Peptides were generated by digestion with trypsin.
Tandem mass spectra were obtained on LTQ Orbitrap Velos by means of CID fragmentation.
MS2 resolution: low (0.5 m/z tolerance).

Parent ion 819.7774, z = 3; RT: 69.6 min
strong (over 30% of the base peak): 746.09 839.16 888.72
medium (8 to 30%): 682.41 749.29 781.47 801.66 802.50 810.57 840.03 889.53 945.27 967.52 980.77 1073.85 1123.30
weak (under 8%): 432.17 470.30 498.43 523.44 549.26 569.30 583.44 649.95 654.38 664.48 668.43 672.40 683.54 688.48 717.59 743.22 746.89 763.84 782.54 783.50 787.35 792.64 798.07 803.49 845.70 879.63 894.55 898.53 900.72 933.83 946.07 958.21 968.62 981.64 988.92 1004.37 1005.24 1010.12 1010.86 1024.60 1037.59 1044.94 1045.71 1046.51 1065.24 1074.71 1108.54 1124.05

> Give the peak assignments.
470.30 -> a5 | 569.30 -> b6 | 682.41 -> b7 | 683.54 -> b7 isotope | 717.59 -> y13(2+) | 746.09 -> y14(2+) | 749.29 -> y22(3+) | 781.47 -> b8 | 782.54 -> b8 isotope | 787.35 -> y7 | 810.57 -> y15(2+) | 839.16 -> y16(2+) | 888.72 -> y17(2+) | 945.27 -> y18(2+) | 967.52 -> b10 | 968.62 -> b10 isotope | 980.77 -> y19(2+) | 1024.60 -> b11 | 1044.94 -> y20(2+) | 1073.85 -> y21(2+) | 1108.54 -> y10 | 1123.30 -> y22(2+)

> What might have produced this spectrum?
VLVGEALVGEGPEVAHIDLVMGPR
Match probability: 99%

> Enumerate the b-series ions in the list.
b6, b7, b8, b10 and b11.

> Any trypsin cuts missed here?
No missed cleavages.